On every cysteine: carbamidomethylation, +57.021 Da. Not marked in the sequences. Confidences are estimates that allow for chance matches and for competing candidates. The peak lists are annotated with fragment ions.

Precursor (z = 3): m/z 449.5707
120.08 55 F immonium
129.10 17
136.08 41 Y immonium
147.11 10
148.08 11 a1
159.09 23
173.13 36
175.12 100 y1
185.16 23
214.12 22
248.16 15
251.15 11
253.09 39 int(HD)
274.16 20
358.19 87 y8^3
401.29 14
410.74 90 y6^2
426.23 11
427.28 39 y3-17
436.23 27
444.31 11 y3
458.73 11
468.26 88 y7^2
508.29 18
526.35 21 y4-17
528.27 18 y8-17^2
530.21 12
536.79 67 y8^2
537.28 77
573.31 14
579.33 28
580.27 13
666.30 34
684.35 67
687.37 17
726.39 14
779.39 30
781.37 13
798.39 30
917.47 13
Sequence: (fo)-FVHDNYVIRR
Assignment confidence: 0.80
Alternative assignments: none of these - 0.20

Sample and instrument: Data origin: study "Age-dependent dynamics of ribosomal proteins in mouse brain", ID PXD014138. Source organism: Mus musculus. Experimental condition: strain: CD-1 IGS. Proteins were digested with trypsin. The measurements were made on Orbitrap Fusion.